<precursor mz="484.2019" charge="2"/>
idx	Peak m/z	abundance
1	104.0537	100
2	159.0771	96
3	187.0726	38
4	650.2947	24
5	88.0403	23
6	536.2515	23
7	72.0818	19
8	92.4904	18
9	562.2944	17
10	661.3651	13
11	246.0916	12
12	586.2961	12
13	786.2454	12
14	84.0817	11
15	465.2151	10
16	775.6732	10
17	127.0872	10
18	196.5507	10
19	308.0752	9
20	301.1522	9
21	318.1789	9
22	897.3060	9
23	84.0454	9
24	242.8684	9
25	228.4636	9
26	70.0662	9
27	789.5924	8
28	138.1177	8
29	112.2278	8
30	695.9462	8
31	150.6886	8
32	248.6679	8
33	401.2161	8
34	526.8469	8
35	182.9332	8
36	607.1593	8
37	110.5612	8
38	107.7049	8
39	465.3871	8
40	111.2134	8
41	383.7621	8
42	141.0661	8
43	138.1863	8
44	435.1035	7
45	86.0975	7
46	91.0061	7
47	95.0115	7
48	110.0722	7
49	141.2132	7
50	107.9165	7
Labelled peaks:
- 104.0537: immonium M
- 159.0771: a2
- 187.0726: b2
- 650.2947: y6
- 88.0403: a1
- 536.2515: y5
- 246.0916: internal MN
- 586.2961: y6-CH4SO
- 84.0817: immonium K-NH3
- 465.2151: y4
- 301.1522: y3-NH3
- 318.1789: y3
- 401.2161: y4-CH4SO
Candidates:
- DAMNAM[+15.9949]NGK (99%)
Monoisotopic mass: 966.3899 Da
Backbone bonds with an ion: 5 of 8
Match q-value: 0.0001
Protein match: Cold inducible RNA binding protein a (cirbpa, A0A671WTP3)
Residues: 61-69
Organism: Sparus aurata
Residues the ladder does not order: D1-A2, N7-K9

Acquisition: The sample analysed here came from Sparus aurata. The digesting enzyme was trypsin. Instrument: Q Exactive.